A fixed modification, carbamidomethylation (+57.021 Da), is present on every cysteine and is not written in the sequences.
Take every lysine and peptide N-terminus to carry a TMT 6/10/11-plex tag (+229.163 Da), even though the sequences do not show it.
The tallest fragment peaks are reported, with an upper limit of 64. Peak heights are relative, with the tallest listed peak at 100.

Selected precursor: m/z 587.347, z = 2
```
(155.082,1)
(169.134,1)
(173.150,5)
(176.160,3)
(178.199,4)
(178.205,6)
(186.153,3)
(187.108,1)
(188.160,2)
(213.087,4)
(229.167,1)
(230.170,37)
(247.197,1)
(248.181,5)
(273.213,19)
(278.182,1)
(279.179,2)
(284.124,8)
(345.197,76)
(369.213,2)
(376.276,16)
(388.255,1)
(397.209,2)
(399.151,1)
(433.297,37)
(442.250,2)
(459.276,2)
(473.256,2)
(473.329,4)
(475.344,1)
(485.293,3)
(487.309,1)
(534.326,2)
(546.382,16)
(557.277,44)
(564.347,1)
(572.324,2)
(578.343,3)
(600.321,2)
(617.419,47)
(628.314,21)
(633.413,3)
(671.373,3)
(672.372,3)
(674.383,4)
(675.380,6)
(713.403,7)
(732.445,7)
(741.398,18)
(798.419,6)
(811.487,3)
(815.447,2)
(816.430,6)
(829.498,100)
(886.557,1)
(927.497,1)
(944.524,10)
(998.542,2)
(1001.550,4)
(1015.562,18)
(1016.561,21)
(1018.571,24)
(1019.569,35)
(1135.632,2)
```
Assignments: [(376.276, "y1 +K"), (433.297, "y2 +G"), (546.382, "y3 +I"), (617.419, "y4 +A"), (732.445, "y5 +D"), (829.498, "y6 +P"), (345.197, "b1 +D"), (442.250, "b2 +P"), (557.277, "b3 +D"), (628.314, "b4 +A"), (741.398, "b5 +I"), (798.419, "b6 +G"), (811.487, "y6-H2O"), (600.321, "a4"), (713.403, "a5"), (578.343, "prec-H2O²⁺"), (213.087, "internal PD"), (284.124, "internal PDA"), (397.209, "internal PDAI"), (230.170, "cleaved tag")]
Interpretation: DPDAIGK, 0.99
Molecular formula: C46[13C]8H90N10[15N]2O16
Monoisotopic mass: 1172.6807 Da
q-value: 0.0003
From protein: Caspase-6 (Casp6, O08738)
Taxon: Mus musculus
Stretches of unproven order: none

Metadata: The material is from Mus musculus. Sample conditions: run type: fraction series; material: liver; genotype: Hlcs floxed; time: 24 h fasted; tmt mix: eGFP-injected control and iCre-injected Hlcs liver knockout; fraction: 16. Digestion: trypsin. Acquisition: HCD on Orbitrap Fusion Lumos.